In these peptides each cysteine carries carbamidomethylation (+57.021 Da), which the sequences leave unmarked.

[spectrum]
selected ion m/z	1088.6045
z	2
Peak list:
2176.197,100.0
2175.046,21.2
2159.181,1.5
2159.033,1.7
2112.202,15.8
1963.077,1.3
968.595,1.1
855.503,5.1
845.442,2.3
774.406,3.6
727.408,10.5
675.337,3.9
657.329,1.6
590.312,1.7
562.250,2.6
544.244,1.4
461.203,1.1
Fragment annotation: 544.24 b5-H2O, 562.25 b5, 657.33 b6-H2O, 675.34 b6, 727.41 y6, 774.41 b7, 845.44 b8, 855.50 y7, 968.60 y8, 2176.20 precursor
Best candidate: TLM(+15.99)EALVASYLIKPEVQVR 90%
Chemical formula: C98H166N24O29S; Calculated mass: 2175.1973 Da; Precursor mass error: -1.3 ppm; Share of listed intensity explained: 75%; Backbone bonds with an ion: 7 of 18; Source protein: Proteasome adapter and scaffold protein ECM29 (Ecpas, Q6PDI5); Organism: Mus musculus; Precursor neutral mass: 2175.194 Da; Residues the ladder does not order: T1-A5, S9-L11, P14-R19

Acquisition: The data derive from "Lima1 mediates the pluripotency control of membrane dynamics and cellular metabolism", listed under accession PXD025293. Material from Mus musculus was analysed. Enzymatic digestion was performed using trypsin. Data acquired on timsTOF Pro. The peak lists were processed by MaxQuant, which moves fragments of known charge to their 1+ m/z.